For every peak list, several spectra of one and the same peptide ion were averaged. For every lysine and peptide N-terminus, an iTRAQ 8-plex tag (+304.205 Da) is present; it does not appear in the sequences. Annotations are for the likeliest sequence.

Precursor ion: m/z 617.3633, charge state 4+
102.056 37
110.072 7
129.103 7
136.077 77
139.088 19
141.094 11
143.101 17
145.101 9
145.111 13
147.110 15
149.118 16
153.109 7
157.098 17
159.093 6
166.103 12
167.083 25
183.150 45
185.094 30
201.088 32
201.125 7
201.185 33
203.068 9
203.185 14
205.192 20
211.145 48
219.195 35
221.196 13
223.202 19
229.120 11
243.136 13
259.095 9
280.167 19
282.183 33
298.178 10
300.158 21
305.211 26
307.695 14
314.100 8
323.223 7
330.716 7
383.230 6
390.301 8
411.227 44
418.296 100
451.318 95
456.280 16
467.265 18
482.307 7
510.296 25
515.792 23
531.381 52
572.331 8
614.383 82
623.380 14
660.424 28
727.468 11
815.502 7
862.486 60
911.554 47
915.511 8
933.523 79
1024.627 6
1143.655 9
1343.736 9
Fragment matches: {"imm(E)": 102.056, "imm(Y)": 136.077, "int PS-28": 157.098, "int PS-18": 167.083, "int PL-28": 183.150, "int PS": 185.094, "int AE": 201.088, "int SI": 201.125, "int SD": 203.068, "int PL": 211.145, "int EV": 229.120, "int LE": 243.136, "int LPS-18": 280.167, "int APL": 282.183, "int LPS": 298.178, "int AEV": 300.158, "whole tag": 305.211, "y2^2": 307.695, "a1": 390.301, "int PLAE": 411.227, "b1": 418.296, "y1": 451.318, "y5^2": 456.280, "int PLAEV": 510.296, "b2": 531.381, "y2": 614.383, "int PLAEVL": 623.380, "b3": 660.424, "y3": 727.468, "b5": 862.486, "y5": 911.554, "b6-18": 915.511, "b6": 933.523, "y6": 1024.627, "b8": 1143.655, "b10": 1343.736}
Candidate sequences:
1. LLESDAPLAEVLPSIYK: high
Calculated mass: 2465.4243 Da; Source protein: Inducible ornithine decarboxylase (speF, P24169); Taxon: Escherichia coli; Order not fixed by the main ion series: S4-D5, P7-L8, A9-E10, P13-S14

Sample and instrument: The sample comes from Escherichia coli. Fragmentation was carried out by HCD.